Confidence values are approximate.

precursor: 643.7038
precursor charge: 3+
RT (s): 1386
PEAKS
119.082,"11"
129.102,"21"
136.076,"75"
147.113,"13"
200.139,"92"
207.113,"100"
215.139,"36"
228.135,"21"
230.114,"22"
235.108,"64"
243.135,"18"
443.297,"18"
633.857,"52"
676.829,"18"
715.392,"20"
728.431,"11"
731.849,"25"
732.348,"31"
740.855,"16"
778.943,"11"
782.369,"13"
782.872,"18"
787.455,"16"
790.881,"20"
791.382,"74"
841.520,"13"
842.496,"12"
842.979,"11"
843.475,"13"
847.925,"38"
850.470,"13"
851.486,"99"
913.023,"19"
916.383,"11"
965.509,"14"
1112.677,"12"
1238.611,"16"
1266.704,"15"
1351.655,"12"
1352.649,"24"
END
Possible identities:
1. NIGANFSIANLDKKPAKK (confidence 90%)
PTMs: none
Monoisotopic mass: 1928.0843 Da
Error: +2.7 ppm
Explained intensity: 29%
Source protein: DNA topoisomerase 1 (topA, F0RCB6)
Residues: 226-243
Protein's organism: Cellulophaga lytica
Measured neutral mass: 1928.090 Da
Residues the ladder does not order: N1-I2, G3-A4, N5-I8, A9-K14, P15-K17
Fragment assignments:
* 851.486 = y16 2+
* 200.139 = a2
* 129.102 = y1-H2O
* 228.135 = b2
* 443.297 = y4
* 787.455 = y14 2+
* 147.113 = y1
* 843.475 = y16-NH3 2+ isotope
* 1112.677 = y10
* 842.979 = y16-NH3 2+
* 778.943 = y14-NH3 2+

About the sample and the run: Species listed for the study: Cellulophaga lytica and Pseudosulfitobacter pseudonitzschiae. The sample: material: cells from agar colonies; medium: RMAR agar (1.2% agar). Digestion protease: trypsin. The fragmentation method was HCD, and the measurements were made on Orbitrap Exploris 480.